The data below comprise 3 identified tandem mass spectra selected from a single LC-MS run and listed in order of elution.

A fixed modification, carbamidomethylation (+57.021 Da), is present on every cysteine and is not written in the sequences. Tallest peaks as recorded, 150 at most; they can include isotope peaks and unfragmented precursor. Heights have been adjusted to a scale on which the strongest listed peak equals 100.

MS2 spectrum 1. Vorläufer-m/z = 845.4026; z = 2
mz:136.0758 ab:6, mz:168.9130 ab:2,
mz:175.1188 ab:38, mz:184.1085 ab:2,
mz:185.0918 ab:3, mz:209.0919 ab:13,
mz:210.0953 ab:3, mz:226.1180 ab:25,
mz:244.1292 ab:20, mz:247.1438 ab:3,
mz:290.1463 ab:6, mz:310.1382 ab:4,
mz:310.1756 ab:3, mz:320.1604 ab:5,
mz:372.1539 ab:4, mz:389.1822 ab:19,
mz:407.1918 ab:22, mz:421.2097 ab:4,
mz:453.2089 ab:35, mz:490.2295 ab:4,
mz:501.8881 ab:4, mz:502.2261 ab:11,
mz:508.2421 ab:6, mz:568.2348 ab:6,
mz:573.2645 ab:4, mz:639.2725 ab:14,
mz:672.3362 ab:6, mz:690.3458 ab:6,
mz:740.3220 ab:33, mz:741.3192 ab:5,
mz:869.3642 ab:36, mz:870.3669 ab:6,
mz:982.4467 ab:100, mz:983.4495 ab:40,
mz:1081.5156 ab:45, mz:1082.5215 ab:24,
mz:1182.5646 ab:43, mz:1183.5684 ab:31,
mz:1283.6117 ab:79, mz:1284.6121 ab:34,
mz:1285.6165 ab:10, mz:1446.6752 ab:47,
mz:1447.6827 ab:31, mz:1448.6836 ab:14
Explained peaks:
- y1 +R, 175.1188
- y2 +D, 290.1463
- y3 +Y, 453.2089
- y4 +D, 568.2348
- y5 +A, 639.2725
- y6 +T, 740.3220
- y7 +E, 869.3642
- y8 +L, 982.4467
- y9 +V, 1081.5156
- y10 +T, 1182.5646
- y11 +T, 1283.6117
- y12 +Y, 1446.6752
- b2 +DK, 244.1292
- b3 +Y, 407.1918
- b4 +T, 508.2421
- b2-H2O, 226.1180
- b3-H2O, 389.1822
- b4-H2O, 490.2295
- b6-H2O, 690.3458
- Y immonium, 136.0758
- y6 isotope, 741.3192
- y7 isotope, 870.3669
- y8 isotope, 983.4495
- y9 isotope, 1082.5215
- y10 isotope, 1183.5684
- y11 isotope, 1284.6121
- y11 2nd isotope, 1285.6165
- y12 isotope, 1447.6827
- y12 2nd isotope, 1448.6836
First choice: DKYTTVLETADYDR
Probability: 99%
Precursor error: +0.8 ppm
Intensity explained: 92%
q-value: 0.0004
Measured neutral mass: 1688.791 Da
Order not shown by the fragments: D1-K2

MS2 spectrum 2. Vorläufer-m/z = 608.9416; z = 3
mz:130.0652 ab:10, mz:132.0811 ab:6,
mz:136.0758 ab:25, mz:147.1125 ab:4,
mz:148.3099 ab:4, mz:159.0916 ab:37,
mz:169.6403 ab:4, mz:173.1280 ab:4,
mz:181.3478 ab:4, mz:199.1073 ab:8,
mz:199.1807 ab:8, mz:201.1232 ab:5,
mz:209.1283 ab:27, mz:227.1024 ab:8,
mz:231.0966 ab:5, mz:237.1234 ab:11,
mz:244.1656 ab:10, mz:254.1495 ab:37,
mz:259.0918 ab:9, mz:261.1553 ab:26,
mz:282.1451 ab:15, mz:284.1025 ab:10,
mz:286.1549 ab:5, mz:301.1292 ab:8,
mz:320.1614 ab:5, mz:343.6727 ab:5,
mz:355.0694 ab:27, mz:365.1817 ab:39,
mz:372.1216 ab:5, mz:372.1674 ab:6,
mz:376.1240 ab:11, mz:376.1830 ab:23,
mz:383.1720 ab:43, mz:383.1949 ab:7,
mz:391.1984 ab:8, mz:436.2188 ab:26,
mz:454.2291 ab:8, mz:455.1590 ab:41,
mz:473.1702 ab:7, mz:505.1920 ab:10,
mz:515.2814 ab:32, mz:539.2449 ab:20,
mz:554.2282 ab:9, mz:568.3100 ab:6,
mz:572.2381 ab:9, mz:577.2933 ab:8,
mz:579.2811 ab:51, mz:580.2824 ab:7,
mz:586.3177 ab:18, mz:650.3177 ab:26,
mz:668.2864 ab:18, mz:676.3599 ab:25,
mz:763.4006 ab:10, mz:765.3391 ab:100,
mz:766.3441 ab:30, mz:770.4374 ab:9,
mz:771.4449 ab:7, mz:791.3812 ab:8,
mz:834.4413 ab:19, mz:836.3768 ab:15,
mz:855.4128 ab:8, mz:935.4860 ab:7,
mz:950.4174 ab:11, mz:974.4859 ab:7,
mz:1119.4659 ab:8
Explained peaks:
- y1 +K, 147.1125
- y3 +GG, 261.1553
- y4 +D, 376.1830
- y5 +Y, 539.2449
- y6 +E, 668.2864
- y7 +P, 765.3391
- y7++, 383.1720
- y8 +A, 836.3768
- y9 +N, 950.4174
- b2 +EE, 259.0918
- y10-NH3, 1119.4659
- b3-H2O, 372.1216
- b4-H2O, 473.1702
- b5-H2O, 572.2381
- a2, 231.0966
- internal-WNA, 372.1674
- internal-PEYD, 505.1920
- Y immonium, 136.0758
- W immonium, 159.0916
- y7 isotope, 766.3441
First choice: EEMTVVWNAPEYDGGK
Probability: 99%
Precursor error: -0.4 ppm
Intensity explained: 40%
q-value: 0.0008
Measured neutral mass: 1823.803 Da
Order not shown by the fragments: M3-W7

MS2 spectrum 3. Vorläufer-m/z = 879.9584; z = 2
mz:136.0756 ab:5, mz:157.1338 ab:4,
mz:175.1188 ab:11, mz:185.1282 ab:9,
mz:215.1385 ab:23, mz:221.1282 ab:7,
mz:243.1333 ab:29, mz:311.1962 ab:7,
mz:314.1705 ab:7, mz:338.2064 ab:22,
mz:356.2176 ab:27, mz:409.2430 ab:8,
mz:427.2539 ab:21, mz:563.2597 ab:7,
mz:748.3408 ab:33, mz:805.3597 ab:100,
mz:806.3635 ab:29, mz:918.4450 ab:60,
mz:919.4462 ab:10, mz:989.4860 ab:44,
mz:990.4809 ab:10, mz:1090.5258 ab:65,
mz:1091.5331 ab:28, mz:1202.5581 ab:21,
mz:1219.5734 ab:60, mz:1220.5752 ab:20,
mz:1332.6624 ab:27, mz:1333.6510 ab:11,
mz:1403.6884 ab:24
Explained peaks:
- y1 +R, 175.1188
- y4 +CVE, 563.2597
- y6 +GQ, 748.3408
- y7 +G, 805.3597
- y8 +L, 918.4450
- y9 +A, 989.4860
- y10 +T, 1090.5258
- y11 +E, 1219.5734
- y12 +L, 1332.6624
- y13 +A, 1403.6884
- b2 +EL, 243.1333
- b3 +L, 356.2176
- b4 +A, 427.2539
- b3-H2O, 338.2064
- b4-H2O, 409.2430
- a2, 215.1385
- internal-LA-CO, 157.1338
- internal-LA, 185.1282
- internal-ALE, 314.1705
- y7 isotope, 806.3635
- y8 isotope, 919.4462
- y9 isotope, 990.4809
- y10 isotope, 1091.5331
- y11 isotope, 1220.5752
First choice: ELLALETALGGQCVER
Probability: 99%
Precursor error: +2.3 ppm
Intensity explained: 93%
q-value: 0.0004
Measured neutral mass: 1757.902 Da
Order not shown by the fragments: E1-L2, G11-Q12, C13-E15

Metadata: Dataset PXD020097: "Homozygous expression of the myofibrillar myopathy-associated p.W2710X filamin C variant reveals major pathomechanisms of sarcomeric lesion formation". Species sampled: Mus musculus. Sample details: material: soleus muscle fiber sarcoplasm, laser-microdissected; extract: tryptic digest. The digestion used trypsin. Source instrument: Q Exactive.